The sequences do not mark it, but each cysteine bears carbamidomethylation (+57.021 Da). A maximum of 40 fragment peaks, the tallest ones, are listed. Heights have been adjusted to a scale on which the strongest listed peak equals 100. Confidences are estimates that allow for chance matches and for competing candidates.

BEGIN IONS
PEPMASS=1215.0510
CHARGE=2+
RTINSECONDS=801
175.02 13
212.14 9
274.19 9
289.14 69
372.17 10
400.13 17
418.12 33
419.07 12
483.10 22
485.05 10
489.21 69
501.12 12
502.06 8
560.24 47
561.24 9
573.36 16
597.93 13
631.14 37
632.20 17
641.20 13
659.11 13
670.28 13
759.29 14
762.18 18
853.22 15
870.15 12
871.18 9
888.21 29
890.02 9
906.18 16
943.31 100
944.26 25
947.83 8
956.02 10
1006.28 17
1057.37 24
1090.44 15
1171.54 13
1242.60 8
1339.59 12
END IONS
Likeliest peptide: SASTATGTDNPSPANNPSQAAAEGGR
Probability: 0.99
Alternatives: none
Molecular formula: C95H153N33O42; Precursor error: +1.0 ppm; Bonds covered: 14 of 25; Source protein: E3 ubiquitin-protein ligase Iruka (Iru, Q9VHI7); Position in protein: 329-354
Annotation: 175.02 y1+, 289.14 y3+, 400.13 b5-H2O+ or y4-H2O+, 418.12 y4+ or b5+, 489.21 y5+, 501.12 b6-H2O+, 560.24 y6+, 561.24 y6+ M+1, 631.14 y7+, 632.20 y7+ M+1, 659.11 b8-H2O+, 670.28 y14++, 759.29 y8+, 762.18 y16++, 888.21 b10-H2O+, 906.18 b10+, 943.31 y10+, 944.26 y10+ M+1, 947.83 y20-NH3++, 956.02 y20++, 1006.28 y21++, 1057.37 y11+, 1090.44 b12+, 1171.54 y12+, 1242.60 y13+, 1339.59 y14+

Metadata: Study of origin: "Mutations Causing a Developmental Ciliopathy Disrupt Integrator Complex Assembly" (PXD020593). Organisms in this study: Drosophila melanogaster and Homo sapiens. Sample conditions: strain: S2. Peptides were generated by digestion with trypsin. The measurements were made on Orbitrap Fusion. The fragment scans are low resolution (about ±0.5 m/z).